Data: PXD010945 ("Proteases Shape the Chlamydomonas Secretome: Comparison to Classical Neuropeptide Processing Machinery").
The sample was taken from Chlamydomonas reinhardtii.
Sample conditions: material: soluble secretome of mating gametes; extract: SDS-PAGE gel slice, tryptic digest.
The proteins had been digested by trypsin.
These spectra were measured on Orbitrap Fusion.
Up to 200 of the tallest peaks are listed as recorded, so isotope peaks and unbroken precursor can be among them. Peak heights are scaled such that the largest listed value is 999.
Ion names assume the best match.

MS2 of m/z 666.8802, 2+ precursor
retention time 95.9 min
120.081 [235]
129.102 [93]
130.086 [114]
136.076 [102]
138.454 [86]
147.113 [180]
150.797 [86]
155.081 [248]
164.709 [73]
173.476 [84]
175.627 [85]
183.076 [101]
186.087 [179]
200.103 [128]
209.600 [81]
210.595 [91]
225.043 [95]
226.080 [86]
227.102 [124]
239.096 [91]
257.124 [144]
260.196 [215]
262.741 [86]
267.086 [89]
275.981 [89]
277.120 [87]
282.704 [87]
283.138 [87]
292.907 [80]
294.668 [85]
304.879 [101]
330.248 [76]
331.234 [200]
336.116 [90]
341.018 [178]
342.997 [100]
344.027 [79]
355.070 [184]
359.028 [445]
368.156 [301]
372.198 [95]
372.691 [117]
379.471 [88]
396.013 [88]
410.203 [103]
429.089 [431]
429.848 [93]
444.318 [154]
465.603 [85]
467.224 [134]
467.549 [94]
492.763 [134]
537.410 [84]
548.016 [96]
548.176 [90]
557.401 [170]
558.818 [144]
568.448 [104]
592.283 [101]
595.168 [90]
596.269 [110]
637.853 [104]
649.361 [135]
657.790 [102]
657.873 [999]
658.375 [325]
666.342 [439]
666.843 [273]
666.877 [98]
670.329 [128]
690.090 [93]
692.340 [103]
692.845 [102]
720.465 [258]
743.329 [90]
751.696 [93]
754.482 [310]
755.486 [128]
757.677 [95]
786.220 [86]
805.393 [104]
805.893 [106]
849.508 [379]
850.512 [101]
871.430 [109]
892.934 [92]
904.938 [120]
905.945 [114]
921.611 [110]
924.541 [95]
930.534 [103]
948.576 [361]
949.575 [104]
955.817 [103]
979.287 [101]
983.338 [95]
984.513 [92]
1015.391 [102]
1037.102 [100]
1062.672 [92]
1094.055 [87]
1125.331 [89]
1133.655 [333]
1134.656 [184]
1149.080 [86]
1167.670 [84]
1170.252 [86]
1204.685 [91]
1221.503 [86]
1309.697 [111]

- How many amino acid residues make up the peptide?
  Number of residues: 12.

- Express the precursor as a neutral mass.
  Using (m/z − 1.00728) × 2, the mass is 1331.746 Da.

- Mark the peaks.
  147.113 = y1 | 260.196 = y2 | 331.234 = y3 | 444.318 = y4 | 557.401 = y5 | 720.465 = y6 | 849.508 = y7 | 948.576 = y8 | 1133.655 = y10 | 1204.685 = y11 | 200.103 = b2 | 257.124 = b3 | 129.102 = y1-H2O | 130.086 = y1-NH3 | 558.818 = y10-NH3²⁺ | 183.076 = b2-NH3 | 368.156 = b4-NH3 | 467.224 = b5-NH3 | 596.269 = b6-NH3 | 871.430 = b8-H2O | 984.513 = b9-H2O | 657.873 = precursor-H2O²⁺ | 666.877 = precursor²⁺ | 136.076 = imm. Y | 658.375 = precursor-H2O²⁺ 13C | 850.512 = y7 13C | 949.575 = y8 13C | 1134.656 = y10 13C

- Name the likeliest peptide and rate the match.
  QAGQVEYLLALK
Match probability: 99%
Competing matches: none

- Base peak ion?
  The ion precursor-H2O²⁺ gives the peak at m/z 657.873; it corresponds to the whole peptide after loss of water.